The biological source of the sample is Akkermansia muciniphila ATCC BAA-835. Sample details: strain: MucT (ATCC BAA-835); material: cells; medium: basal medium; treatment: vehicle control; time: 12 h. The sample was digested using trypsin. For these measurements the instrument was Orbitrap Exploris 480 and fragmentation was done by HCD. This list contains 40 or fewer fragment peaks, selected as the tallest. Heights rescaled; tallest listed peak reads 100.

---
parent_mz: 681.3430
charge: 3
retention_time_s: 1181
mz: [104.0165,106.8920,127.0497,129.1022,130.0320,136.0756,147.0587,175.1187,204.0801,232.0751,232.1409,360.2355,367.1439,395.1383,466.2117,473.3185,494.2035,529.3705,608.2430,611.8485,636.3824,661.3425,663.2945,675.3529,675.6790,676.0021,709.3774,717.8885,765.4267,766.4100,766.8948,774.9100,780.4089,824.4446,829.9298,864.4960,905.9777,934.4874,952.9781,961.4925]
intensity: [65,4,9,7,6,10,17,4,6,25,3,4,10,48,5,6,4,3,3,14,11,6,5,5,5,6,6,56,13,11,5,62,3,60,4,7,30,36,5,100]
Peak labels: 175.1187 is y1 +R, 232.1409 is y2 +G, 360.2355 is y3 +K, 473.3185 is y4 +I, 636.3824 is y5 +Y, 765.4267 is y6 +E, 864.4960 is y7 +V, 611.8485 is y10++ +RTT, 717.8885 is y12++ +PD, 774.9100 is y13++ +N, 824.4446 is y14++ +V, 905.9777 is y15++ +Y, 934.4874 is y16++ +G, 232.0751 is b2 +C(+71.04)G, 395.1383 is b3 +Y, 494.2035 is b4 +V, 709.3774 is y12-NH3++, 147.0587 is a1, 204.0801 is a2, 367.1439 is a3, 466.2117 is a4, 136.0756 is imm. Y
Assignment: C(+71.04)GYVNPDRTTVEYIKGR
Probability correct: 90%
Could also be: -
Calculated monoisotopic mass: 2041.0051 Da
Precursor mass error: +1.0 ppm
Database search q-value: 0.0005
Taxon: Akkermansia muciniphila
Observed mass: 2041.007 Da